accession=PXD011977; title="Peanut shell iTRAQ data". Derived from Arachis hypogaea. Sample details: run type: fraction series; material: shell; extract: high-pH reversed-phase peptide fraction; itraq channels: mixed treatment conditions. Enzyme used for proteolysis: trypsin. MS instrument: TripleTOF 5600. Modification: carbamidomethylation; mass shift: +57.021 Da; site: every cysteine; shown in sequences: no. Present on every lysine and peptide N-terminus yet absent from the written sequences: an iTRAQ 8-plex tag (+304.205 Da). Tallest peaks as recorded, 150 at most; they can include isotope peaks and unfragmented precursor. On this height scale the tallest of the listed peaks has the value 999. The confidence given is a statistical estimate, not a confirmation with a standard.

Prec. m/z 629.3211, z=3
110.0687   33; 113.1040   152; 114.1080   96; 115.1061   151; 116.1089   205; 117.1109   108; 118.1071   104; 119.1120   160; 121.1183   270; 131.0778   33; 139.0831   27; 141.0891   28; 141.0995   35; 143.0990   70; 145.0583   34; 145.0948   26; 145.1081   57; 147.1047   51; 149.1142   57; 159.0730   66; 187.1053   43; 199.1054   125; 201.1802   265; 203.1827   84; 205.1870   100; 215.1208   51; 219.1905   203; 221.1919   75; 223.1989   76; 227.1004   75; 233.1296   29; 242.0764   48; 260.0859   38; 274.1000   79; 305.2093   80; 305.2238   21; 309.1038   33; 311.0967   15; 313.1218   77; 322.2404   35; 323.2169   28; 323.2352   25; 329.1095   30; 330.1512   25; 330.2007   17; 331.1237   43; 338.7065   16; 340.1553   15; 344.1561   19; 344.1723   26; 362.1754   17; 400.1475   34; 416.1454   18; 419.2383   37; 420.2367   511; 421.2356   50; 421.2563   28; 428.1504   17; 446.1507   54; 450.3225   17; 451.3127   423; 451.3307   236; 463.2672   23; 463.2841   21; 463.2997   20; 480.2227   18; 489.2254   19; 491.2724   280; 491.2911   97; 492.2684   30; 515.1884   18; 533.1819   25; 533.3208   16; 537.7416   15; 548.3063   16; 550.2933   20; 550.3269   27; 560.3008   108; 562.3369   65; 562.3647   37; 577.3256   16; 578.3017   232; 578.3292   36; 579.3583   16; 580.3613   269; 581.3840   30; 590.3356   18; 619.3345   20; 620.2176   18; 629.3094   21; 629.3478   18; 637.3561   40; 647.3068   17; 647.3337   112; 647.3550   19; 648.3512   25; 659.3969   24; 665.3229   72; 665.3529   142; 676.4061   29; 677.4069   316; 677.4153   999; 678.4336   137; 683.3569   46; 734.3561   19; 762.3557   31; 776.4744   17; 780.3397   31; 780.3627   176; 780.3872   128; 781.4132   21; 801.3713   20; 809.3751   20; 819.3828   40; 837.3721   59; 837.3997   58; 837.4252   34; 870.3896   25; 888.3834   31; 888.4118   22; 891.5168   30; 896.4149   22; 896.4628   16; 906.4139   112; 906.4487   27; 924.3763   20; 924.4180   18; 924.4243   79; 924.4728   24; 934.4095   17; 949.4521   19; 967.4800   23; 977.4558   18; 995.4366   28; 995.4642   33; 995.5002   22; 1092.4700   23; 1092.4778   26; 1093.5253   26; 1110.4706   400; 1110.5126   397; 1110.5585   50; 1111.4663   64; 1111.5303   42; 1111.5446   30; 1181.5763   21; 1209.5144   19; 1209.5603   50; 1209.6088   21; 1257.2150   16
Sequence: DASSN[Deamidated]GSADVPEK (99%)
Modified residues: deamidation on N5
Elemental formula: C64[13C]14H128N20[15N]2O31
Precursor mass error: -5.9 ppm
Intensity explained: 52%
Backbone bonds with an ion: 12 of 12
Stretches of unproven order: none
Assigned peaks:
113.1040  reporter
114.1080  reporter
115.1061  reporter
116.1089  reporter
117.1109  reporter
118.1071  reporter
119.1120  reporter
121.1183  reporter
242.0764  int SN[Deamidated]G-H2O
260.0859  int SN[Deamidated]G
330.2007  y3-H2O 2+
331.1237  int N[Deamidated]GSA
420.2367  b1
451.3127  y1
463.2841  a2
491.2724  b2
560.3008  b3-H2O
578.3017  b3
580.3613  y2
647.3337  b4-H2O
659.3969  y3-H2O
665.3529  b4
677.4153  y3
762.3557  b5-H2O
776.4744  y4
780.3627  b5
819.3828  b6-H2O
837.3997  b6
891.5168  y5
906.4139  b7-H2O
924.4243  b7
977.4558  b8-H2O
995.4642  b8
1092.4778  b9-H2O
1110.4706  b9
1111.4663  b9 isotope
1209.5603  b10